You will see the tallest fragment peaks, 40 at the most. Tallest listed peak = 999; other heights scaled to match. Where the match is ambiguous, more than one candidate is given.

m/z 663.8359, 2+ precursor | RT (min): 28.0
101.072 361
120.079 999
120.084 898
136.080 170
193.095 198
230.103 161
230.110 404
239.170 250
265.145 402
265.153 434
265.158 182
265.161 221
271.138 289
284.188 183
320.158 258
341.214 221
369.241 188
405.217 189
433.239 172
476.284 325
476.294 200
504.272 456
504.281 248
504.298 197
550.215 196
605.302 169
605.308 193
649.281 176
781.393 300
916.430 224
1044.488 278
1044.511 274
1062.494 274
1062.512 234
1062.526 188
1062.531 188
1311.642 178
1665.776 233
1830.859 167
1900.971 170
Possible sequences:
#1 IAVGYVDDTQFV (confidence 90%)
Modified residues: none | Share of listed intensity explained: 32% | Cleavages seen: 3 of 11 | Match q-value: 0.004 | Source protein: HLA class I histocompatibility antigen, A alpha chain (HLA-A, P04439) | Taxon: Homo sapiens
Peak assignments: 101.072 -> immonium Q; 120.079 -> immonium F; 265.153 -> y2; 320.158 -> VGY internal; 341.214 -> b4; 476.284 -> a5; 504.281 -> b5; 916.430 -> b9-H2O; 1044.511 -> b10-H2O; 1062.512 -> b10

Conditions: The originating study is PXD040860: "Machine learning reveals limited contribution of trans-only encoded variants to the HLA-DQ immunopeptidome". In terms of species, the sample is from Homo sapiens. Sample conditions: run type: fraction series; strain: IHW09061; material: HLA-homozygous B lymphoblastoid cells; medium: RPMI with 15% fetal bovine serum and sodium pyruvate; extract: HLA-DQ-bound peptides (SPVL3 antibody affinity eluate); fraction: RP-HPLC fraction 23. Keep in mind that nobody digested this sample with a protease before measuring it. Run on TripleTOF 5600.